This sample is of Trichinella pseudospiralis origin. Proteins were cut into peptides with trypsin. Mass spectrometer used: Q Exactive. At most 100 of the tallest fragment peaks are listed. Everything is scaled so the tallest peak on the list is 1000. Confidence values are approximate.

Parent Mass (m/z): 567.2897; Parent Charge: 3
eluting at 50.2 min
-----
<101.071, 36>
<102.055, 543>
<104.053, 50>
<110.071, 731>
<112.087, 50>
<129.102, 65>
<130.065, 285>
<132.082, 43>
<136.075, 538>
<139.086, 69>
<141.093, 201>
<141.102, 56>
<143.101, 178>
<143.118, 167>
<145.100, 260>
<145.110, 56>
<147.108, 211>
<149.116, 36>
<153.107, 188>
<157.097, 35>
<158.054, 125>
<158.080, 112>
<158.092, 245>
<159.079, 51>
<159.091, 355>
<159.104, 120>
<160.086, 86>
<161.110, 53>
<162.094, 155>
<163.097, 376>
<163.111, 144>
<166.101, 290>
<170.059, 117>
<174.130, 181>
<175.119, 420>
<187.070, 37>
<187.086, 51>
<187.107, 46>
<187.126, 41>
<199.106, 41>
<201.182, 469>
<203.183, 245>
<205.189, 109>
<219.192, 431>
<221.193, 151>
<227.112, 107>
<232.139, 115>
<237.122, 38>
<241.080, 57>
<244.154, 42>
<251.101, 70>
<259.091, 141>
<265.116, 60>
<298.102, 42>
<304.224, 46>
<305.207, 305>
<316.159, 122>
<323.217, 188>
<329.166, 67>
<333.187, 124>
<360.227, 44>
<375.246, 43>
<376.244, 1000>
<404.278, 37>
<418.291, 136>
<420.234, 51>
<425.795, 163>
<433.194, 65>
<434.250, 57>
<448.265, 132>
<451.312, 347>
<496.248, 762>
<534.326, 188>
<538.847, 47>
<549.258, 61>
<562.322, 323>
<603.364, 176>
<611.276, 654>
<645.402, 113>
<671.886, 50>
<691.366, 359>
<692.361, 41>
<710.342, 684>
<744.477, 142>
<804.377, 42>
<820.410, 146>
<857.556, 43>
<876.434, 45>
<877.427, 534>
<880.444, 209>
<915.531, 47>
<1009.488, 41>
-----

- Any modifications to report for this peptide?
  Yes, this peptide carries an iTRAQ 8-plex tag on the N-terminus.

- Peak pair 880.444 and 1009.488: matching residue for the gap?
  Gap 129.044: glutamate (E), residue mass 129.043.

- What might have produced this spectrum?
  - (+304.21)-AWEEGIVDYTGR (99%)

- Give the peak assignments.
  102.055: imm E | 112.087: imm R-NH3 | 136.075: imm Y | 158.092: y1-NH3 | 159.091: imm W | 175.119: y1 | 187.070: EG internal | 232.139: y2 | 237.122: YT-CO internal | 241.080: EE-H2O internal | 259.091: EE internal | 265.116: YT internal | 316.159: y3-NH3 | 333.187: y3 | 376.244: b1 | 496.248: y4 | 534.326: a2 | 562.322: b2 | 611.276: y5 | 691.366: b3 | 710.342: y6 | 820.410: b4 | 877.427: b5 | 880.444: y8 | 1009.488: y9

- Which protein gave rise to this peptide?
  glycogenin glucosyltransferase (GYG1, A0A0V1IE34), residues 527 to 538.